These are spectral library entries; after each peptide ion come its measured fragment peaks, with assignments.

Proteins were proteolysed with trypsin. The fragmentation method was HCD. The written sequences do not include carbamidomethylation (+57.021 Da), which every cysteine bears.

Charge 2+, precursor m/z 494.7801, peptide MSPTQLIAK
104.053 ... 373 (immonium M)
110.072 ... 408
113.071 ... 84
120.081 ... 1000
129.103 ... 390 (y1-H2O)
130.066 ... 62
130.087 ... 227 (y1-NH3)
131.081 ... 111
132.082 ... 40
136.076 ... 232
141.066 ... 43
141.103 ... 141
146.064 ... 463
147.113 ... 411 (y1)
155.082 ... 38
157.098 ... 56
159.077 ... 95
159.093 ... 295
159.113 ... 423
169.134 ... 61
171.113 ... 114
173.093 ... 47
173.129 ... 51
174.059 ... 34
175.120 ... 112
183.113 ... 52
185.165 ... 39
187.089 ... 50
187.109 ... 135
187.144 ... 237
191.085 ... 495 (a2)
191.118 ... 108
197.129 ... 70
199.109 ... 57
199.181 ... 372
199.202 ... 37
200.141 ... 45 (y2-H2O)
201.124 ... 80 (y2-NH3)
215.139 ... 124
218.150 ... 132 (y2)
219.080 ... 218 (b2)
219.111 ... 64
226.082 ... 53
227.176 ... 80
228.136 ... 44
229.118 ... 42
243.136 ... 35
249.161 ... 35
251.151 ... 92
260.197 ... 65
272.177 ... 74
288.134 ... 62
294.181 ... 38
300.170 ... 44
309.155 ... 60 (internal PTQ-H2O)
317.219 ... 38
327.168 ... 135 (internal PTQ)
331.235 ... 75 (y3)
343.199 ... 48 (internal TQL)
385.743 ... 710 (y7++)
404.249 ... 117
422.172 ... 63
426.203 ... 34
440.252 ... 217 (internal PTQL)
444.320 ... 94 (y4)
445.203 ... 61
498.249 ... 39
511.291 ... 34
513.279 ... 44
517.335 ... 76
525.336 ... 45
530.307 ... 171
544.268 ... 47
553.337 ... 105 (internal PTQLI)
559.234 ... 52
563.260 ... 59
572.377 ... 122 (y5)
576.285 ... 33
624.373 ... 49 (internal PTQLIA)
631.373 ... 68
643.395 ... 105
652.311 ... 55
673.305 ... 48
673.430 ... 302 (y6)
683.417 ... 52
690.333 ... 193
728.383 ... 33
743.420 ... 56
744.404 ... 34
760.418 ... 88
761.428 ... 323
770.478 ... 513 (y7)
803.458 ... 219
829.463 ... 57
857.509 ... 173 (y8)
874.518 ... 159
875.504 ... 61
876.411 ... 88
888.401 ... 59
889.397 ... 128
Certainty: 99%

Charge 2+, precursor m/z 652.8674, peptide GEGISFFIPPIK
136.076 ... 399
141.066 ... 134
143.118 ... 203
147.113 ... 173 (y1)
149.971 ... 56
157.062 ... 61
159.077 ... 109 (a2)
159.093 ... 154
173.128 ... 329
175.120 ... 55
185.165 ... 62
187.072 ... 188 (b2)
199.181 ... 64
201.124 ... 223
211.145 ... 79
219.080 ... 88
227.175 ... 61
230.078 ... 55
235.110 ... 75
244.093 ... 270 (b3)
247.076 ... 101
248.138 ... 66
276.136 ... 232
278.116 ... 84
311.173 ... 93
326.209 ... 77
329.183 ... 120
350.367 ... 72
357.195 ... 121
357.250 ... 99 (y3)
358.176 ... 113
375.205 ... 348
382.178 ... 123 (internal SFF)
393.204 ... 83
436.294 ... 53 (y4-H2O)
454.303 ... 1000 (y4)
567.389 ... 106 (y5)
571.987 ... 59
635.357 ... 111
718.425 ... 61
780.381 ... 78
861.517 ... 106 (y7)
948.559 ... 248 (y8)
1105.631 ... 90
Certainty: 99%